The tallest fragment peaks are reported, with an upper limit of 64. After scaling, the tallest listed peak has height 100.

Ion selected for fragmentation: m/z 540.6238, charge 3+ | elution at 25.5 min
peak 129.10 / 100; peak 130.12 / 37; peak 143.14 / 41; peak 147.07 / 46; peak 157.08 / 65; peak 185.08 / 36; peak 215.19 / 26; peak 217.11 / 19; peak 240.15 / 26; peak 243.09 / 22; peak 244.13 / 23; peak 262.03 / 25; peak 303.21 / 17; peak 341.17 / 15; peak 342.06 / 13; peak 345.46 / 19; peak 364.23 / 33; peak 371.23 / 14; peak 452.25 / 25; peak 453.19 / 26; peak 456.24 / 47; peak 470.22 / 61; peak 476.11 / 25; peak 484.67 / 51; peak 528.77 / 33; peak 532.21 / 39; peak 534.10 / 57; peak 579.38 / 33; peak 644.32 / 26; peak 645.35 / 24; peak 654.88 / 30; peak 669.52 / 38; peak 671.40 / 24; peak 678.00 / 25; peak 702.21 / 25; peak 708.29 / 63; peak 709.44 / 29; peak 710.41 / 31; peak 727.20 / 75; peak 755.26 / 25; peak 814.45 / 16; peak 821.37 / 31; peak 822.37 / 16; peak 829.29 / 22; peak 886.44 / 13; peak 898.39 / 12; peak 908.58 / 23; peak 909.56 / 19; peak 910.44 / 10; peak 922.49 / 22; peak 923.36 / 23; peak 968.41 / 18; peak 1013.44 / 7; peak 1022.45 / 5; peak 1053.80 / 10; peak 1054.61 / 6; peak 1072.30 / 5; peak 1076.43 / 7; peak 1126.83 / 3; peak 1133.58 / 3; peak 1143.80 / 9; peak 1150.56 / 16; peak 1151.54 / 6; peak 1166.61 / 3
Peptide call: KQNVPMTLEEFRK (prob. 0.99)
Monoisotopic mass: 1618.8501 Da
Precursor mass error: -0.3 ppm
Intensity explained: 31%
Bonds covered: 8 of 12
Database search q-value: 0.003
Precursor neutral mass: 1618.850 Da
Residues whose order the peaks leave open: K1-N3, P5-M6, E10-F11
Matched peaks:
peak 129.10 / 100 y1-18 or b2^2; peak 130.12 / 37 unknown; peak 143.14 / 41 unknown; peak 147.07 / 46 y1; peak 157.08 / 65 unknown; peak 185.08 / 36 unknown; peak 215.19 / 26 unknown; peak 217.11 / 19 unknown; peak 240.15 / 26 b2-17; peak 243.09 / 22 unknown; peak 244.13 / 23 unknown; peak 262.03 / 25 unknown; peak 303.21 / 17 y2; peak 341.17 / 15 b6-17^2 or b6-18^2; peak 342.06 / 13 unknown; peak 345.46 / 19 unknown; peak 364.23 / 33 unknown; peak 371.23 / 14 b3; peak 452.25 / 25 b4-18; peak 453.19 / 26 unknown; peak 456.24 / 47 unknown; peak 470.22 / 61 b4; peak 476.11 / 25 unknown; peak 484.67 / 51 unknown; peak 528.77 / 33 unknown; peak 532.21 / 39 unknown; peak 534.10 / 57 unknown; peak 579.38 / 33 y4; peak 644.32 / 26 unknown; peak 645.35 / 24 unknown; peak 654.88 / 30 unknown; peak 669.52 / 38 unknown; peak 671.40 / 24 unknown; peak 678.00 / 25 unknown; peak 702.21 / 25 unknown; peak 708.29 / 63 y5; peak 709.44 / 29 y5 13C; peak 710.41 / 31 unknown; peak 727.20 / 75 unknown; peak 755.26 / 25 unknown; peak 814.45 / 16 unknown; peak 821.37 / 31 y6; peak 822.37 / 16 y6 13C; peak 829.29 / 22 unknown; peak 886.44 / 13 unknown; peak 898.39 / 12 unknown; peak 908.58 / 23 unknown; peak 909.56 / 19 unknown; peak 910.44 / 10 unknown; peak 922.49 / 22 y7; peak 923.36 / 23 unknown; peak 968.41 / 18 unknown; peak 1013.44 / 7 unknown; peak 1022.45 / 5 unknown; peak 1053.80 / 10 unknown; peak 1054.61 / 6 unknown; peak 1072.30 / 5 unknown; peak 1076.43 / 7 unknown; peak 1126.83 / 3 unknown; peak 1133.58 / 3 y9-17; peak 1143.80 / 9 unknown; peak 1150.56 / 16 y9; peak 1151.54 / 6 y9 13C; peak 1166.61 / 3 unknown

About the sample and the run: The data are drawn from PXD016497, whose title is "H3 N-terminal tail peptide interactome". Sample organism: Xenopus laevis. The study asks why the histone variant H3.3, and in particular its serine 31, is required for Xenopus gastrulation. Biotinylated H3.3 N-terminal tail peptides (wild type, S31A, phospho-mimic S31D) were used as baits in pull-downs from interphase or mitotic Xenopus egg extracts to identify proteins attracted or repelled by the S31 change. Recorded for this sample: material: egg extract; extract: biotinylated H3.3 N-terminal tail peptide pull-down, streptavidin beads. Digestion of the proteins employed trypsin. How were the spectra acquired? On Orbitrap Fusion, using HCD. The fragment scans are low resolution (about ±0.5 m/z).